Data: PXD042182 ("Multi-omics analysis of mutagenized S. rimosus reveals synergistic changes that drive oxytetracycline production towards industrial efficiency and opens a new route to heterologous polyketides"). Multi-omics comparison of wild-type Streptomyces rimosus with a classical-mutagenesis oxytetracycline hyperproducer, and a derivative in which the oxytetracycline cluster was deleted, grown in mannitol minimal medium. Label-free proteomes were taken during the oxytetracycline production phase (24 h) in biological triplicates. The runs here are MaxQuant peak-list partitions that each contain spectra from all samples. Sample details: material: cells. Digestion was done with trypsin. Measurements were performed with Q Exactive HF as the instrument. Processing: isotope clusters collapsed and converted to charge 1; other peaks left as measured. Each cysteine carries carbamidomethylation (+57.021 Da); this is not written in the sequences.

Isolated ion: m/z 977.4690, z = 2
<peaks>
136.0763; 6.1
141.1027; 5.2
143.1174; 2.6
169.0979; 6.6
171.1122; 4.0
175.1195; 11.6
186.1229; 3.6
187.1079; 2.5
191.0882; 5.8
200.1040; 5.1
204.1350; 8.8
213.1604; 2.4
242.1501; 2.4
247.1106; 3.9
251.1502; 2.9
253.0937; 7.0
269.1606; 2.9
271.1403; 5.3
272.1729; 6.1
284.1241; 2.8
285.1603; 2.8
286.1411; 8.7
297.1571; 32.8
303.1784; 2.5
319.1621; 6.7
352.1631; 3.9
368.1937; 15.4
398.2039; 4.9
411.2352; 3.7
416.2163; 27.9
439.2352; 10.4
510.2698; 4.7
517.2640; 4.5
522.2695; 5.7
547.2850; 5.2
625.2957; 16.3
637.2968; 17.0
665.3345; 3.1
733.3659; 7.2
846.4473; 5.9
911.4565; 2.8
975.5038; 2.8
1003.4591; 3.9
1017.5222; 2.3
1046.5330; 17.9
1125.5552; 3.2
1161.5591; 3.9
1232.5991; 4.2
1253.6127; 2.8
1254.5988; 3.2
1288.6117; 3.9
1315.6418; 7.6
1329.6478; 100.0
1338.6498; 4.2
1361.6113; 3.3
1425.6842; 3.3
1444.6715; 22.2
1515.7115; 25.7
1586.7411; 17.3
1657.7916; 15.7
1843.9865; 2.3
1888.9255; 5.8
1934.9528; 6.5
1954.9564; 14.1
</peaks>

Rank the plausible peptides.
PAQAAADPADAELWGSVER, probability 99%

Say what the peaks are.
a2 141.1027; b2 169.0979; y1 175.1195; internal SV 187.1079; internal AQ 200.1040; a3 269.1606; internal AQA 271.1403; internal ADP 284.1241; b3 297.1571; b4 368.1937; a5 411.2352; b5 439.2352; b6 510.2698; y5 547.2850; b7 625.2957; y12²⁺ 665.3345; y6 733.3659; y7 846.4473; y8 975.5038; y9 1046.5330; y10 1161.5591; y11 1232.5991; y12 1329.6478; y13 1444.6715; y14 1515.7115; y15 1586.7411; y16 1657.7916

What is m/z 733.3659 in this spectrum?
The peak at m/z 733.3659 belongs to y6, i.e. the last 6 residues (WGSVER), charge 1+.

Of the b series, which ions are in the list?
b2, b3, b4, b5, b6 and b7.

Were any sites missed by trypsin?
The peptide contains none.